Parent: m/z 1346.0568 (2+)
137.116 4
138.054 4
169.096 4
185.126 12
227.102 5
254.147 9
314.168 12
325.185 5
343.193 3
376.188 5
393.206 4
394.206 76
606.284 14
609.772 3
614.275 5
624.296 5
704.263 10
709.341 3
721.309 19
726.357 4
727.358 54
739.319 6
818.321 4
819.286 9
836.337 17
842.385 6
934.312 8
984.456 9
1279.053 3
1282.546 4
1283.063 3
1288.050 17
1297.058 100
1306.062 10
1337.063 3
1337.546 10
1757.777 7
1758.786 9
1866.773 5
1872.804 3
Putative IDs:
1. R[+10.0083]SAS[+79.9663]PDDDLGSSNWEAADLGNEER[+10.0083] [98%]
Monoisotopic mass: 2690.0996 Da; Precursor mass error: -0.2 ppm; Bonds covered: 11 of 23; Protein's organism: Homo sapiens; Residues whose order the peaks leave open: R1-S2, S4-D6, L9-E15, G20-E22
Peak assignments: [(185.126, "y1"), (314.168, "y2"), (614.275, "y5"), (727.358, "y6"), (842.385, "y7"), (984.456, "y9"), (1757.777, "y16"), (1872.804, "y17"), (254.147, "b2"), (325.185, "b3"), (704.263, "b6"), (819.286, "b7"), (934.312, "b8"), (709.341, "y6-H2O"), (1282.546, "y11-NH3"), (394.206, "b4-H3PO4"), (606.284, "b6-H3PO4"), (721.309, "b7-H3PO4"), (836.337, "b8-H3PO4"), (1866.773, "b18-H3PO4"), (1297.058, "precursor-H3PO4 2+"), (1337.546, "precursor-NH3 2+"), (1758.786, "y16 13C")]

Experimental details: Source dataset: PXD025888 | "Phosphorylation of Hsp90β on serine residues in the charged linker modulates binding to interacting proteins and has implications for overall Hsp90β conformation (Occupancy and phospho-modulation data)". The sample is from Homo sapiens. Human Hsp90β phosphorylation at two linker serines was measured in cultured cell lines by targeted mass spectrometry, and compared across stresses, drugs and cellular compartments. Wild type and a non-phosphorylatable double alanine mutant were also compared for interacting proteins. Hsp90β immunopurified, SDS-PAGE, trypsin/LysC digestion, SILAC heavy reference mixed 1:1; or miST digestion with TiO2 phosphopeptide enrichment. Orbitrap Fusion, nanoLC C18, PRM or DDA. Measurements were performed with Orbitrap Fusion as the instrument.